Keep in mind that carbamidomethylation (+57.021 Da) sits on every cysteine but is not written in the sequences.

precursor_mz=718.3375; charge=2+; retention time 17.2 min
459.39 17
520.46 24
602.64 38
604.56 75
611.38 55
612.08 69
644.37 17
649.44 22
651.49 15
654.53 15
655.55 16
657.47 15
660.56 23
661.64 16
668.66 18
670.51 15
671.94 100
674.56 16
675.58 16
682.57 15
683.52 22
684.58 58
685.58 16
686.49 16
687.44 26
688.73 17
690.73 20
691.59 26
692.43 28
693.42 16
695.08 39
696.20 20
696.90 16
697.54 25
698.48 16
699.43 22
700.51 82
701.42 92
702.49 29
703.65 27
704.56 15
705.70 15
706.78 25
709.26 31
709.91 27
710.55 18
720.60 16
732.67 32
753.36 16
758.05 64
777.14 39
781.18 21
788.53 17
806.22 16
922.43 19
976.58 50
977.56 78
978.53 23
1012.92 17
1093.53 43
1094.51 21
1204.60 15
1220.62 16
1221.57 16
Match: TLQGNCLENMQK
Reliability: 0.90
Mods: only the fixed ones
Formula: C57H98N18O21S2
Error: +0.6 ppm
Intensity explained: 10%
Backbone bonds with an ion: 4 of 11
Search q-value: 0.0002
Residues whose order the peaks leave open: T1-L2, G4-N5, C6-L7, E8-K12
Ion assignments:
ion	m/z
y_10++	611.38
y_5	649.44
parent-H2O++	709.26
y_7	922.43
y_9	1093.53
y_9 iso1	1094.51

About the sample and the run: organism=Equus caballus. The study characterizes oxytocinase (LNPEP) and oxytocin (OXT) in mares across reproductive states and tissues. For LC-MS/MS, SDS-PAGE gel bands at the expected molecular weights of LNPEP (about 115-150 kDa) and OXT (about 10-17 kDa) were excised from equine tissue extracts to confirm protein identity. For digestion, trypsin was used. The data come from Orbitrap Fusion. Fragment masses are of low resolution, good to about 0.5 m/z.